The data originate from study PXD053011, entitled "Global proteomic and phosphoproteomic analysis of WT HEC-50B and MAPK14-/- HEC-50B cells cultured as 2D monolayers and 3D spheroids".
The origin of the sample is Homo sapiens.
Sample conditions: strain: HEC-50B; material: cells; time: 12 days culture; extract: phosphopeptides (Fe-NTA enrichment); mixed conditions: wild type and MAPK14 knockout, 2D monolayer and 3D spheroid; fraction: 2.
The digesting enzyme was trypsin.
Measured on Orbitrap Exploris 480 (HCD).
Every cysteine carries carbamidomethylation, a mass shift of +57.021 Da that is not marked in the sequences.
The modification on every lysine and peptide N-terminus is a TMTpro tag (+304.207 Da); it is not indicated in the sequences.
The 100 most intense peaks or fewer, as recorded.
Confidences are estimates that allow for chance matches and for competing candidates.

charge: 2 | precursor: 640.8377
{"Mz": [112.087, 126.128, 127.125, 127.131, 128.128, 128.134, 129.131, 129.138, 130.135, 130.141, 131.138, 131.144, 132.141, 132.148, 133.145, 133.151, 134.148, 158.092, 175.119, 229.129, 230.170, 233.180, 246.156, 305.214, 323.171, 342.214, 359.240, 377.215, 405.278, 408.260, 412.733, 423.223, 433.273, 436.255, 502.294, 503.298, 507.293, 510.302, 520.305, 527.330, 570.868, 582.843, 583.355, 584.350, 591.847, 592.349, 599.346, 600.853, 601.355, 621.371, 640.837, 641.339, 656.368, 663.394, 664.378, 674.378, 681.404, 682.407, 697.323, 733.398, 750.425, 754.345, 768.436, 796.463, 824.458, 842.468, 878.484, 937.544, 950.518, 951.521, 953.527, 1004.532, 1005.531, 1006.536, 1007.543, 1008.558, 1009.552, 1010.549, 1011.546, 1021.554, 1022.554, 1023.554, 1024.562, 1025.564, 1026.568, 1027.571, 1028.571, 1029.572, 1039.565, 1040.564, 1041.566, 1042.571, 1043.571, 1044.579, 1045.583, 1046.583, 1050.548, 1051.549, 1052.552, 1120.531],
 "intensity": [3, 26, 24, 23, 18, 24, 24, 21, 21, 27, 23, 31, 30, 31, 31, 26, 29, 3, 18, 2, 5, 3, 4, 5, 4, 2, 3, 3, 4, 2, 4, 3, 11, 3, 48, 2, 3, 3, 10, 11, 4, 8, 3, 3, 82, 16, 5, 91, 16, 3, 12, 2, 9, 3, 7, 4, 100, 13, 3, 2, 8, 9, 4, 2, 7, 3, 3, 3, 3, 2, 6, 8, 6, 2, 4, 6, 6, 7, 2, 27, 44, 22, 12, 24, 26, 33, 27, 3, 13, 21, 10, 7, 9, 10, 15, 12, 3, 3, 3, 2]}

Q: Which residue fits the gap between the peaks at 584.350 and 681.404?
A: Between the peaks lies a gap of 97.054, matching proline (P), for which the residue mass is 97.053.

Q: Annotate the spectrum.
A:
175.119 → y1 +R
246.156 → y2 +A
359.240 → y3 +L
527.330 → y5 +PA
584.350 → y6 +G
681.404 → y7 +P
433.273 → b1 +Q
697.323 → b3 +S[+79.9663]P
754.345 → b4 +G
158.092 → y1-NH3
229.129 → y2-NH3
342.214 → y3-NH3
510.302 → y5-NH3
664.378 → y7-NH3
750.425 → y8-H3PO4
502.294 → b2-H3PO4
599.346 → b3-H3PO4
656.368 → b4-H3PO4
824.458 → b6-H3PO4
937.544 → b7-H3PO4
405.278 → a1
591.847 → parent-H3PO4++
640.837 → parent++
323.171 → int(PGPA)
436.255 → int(PGPAL)
507.293 → int(PGPALA)
112.087 → imm(R-NH3)
305.214 → tag ion
126.128 → reporter ion
127.125 → reporter ion
127.131 → reporter ion
128.128 → reporter ion
128.134 → reporter ion
129.131 → reporter ion
129.138 → reporter ion
130.135 → reporter ion
130.141 → reporter ion
131.138 → reporter ion
131.144 → reporter ion
132.141 → reporter ion
132.148 → reporter ion
133.145 → reporter ion
133.151 → reporter ion
134.148 → reporter ion
503.298 → b2-H3PO4 isotope
592.349 → parent-H3PO4++ isotope
641.339 → parent++ isotope
682.407 → y7 isotope

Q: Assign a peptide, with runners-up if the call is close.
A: QS[+79.9663]PGPALAR
Chance of being right: 99%